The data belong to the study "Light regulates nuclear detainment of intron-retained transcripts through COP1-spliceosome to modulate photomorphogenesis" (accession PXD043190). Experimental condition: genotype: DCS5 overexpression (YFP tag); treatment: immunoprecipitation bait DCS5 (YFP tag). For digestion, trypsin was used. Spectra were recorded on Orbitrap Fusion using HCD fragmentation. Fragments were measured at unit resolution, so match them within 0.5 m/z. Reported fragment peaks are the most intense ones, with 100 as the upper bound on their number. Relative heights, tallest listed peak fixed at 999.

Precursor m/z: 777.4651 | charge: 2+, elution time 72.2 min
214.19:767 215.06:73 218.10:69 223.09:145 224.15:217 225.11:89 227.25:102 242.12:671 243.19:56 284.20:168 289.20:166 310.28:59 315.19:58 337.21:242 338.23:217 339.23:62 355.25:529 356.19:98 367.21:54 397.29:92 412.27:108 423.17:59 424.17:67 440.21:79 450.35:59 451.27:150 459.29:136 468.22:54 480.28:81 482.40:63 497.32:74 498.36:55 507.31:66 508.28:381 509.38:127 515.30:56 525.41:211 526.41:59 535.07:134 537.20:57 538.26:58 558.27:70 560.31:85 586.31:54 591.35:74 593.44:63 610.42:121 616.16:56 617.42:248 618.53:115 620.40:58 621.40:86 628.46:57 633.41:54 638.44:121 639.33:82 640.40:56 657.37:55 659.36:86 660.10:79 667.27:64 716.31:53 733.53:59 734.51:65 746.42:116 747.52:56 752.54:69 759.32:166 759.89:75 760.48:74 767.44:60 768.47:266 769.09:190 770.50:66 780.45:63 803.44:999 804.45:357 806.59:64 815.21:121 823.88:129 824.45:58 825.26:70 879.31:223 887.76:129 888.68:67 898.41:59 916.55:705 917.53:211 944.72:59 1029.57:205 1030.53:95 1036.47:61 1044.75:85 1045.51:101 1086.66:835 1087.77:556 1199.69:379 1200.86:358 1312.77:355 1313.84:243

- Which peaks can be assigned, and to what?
  214.19 = a2; 218.10 = y2; 224.15 = b2-H2O; 242.12 = b2; 289.20 = y3; 337.21 = b3-H2O; 355.25 = b3; 356.19 = b3 isotope; 450.35 = b4-H2O; 451.27 = b4-NH3; 459.29 = y5; 468.22 = b4; 497.32 = a5; 507.31 = b5-H2O; 508.28 = b5-NH3; 509.38 = b5-NH3 isotope; 515.30 = y11 2+; 525.41 = b5; 526.41 = b5 isotope; 560.31 = y6; 610.42 = a6; 617.42 = y7; 618.53 = y7 isotope; 620.40 = b6-H2O; 621.40 = b6-NH3; 638.44 = b6; 733.53 = b7-H2O; 734.51 = b7-NH3; 746.42 = y8; 747.52 = y8 isotope; 768.47 = parent-H2O 2+; 803.44 = y9; 804.45 = y9 isotope; 916.55 = y10; 917.53 = y10 isotope; 1029.57 = y11; 1030.53 = y11 isotope; 1086.66 = y12; 1087.77 = y12 isotope; 1199.69 = y13; 1200.86 = y13 isotope; 1312.77 = y14; 1313.84 = y14 isotope

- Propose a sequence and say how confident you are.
  QILLGLIGEGTGIAAK
Posterior probability: 99%
Alternative assignments: -

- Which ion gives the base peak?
  The annotation at m/z 803.44 is y9, which stands for the last 9 residues (GEGTGIAAK), charge 1+.

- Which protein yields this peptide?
  Chaperone protein ClpC1, chloroplastic (CLPC1, Q9FI56), residues 125 to 140 (shared; other genes: 4).

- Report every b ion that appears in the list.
  b2, b3, b4, b5 and b6.

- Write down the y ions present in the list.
  y2, y3, y5, y6, y7, y8, y9, y10, y11, y12, y13 and y14.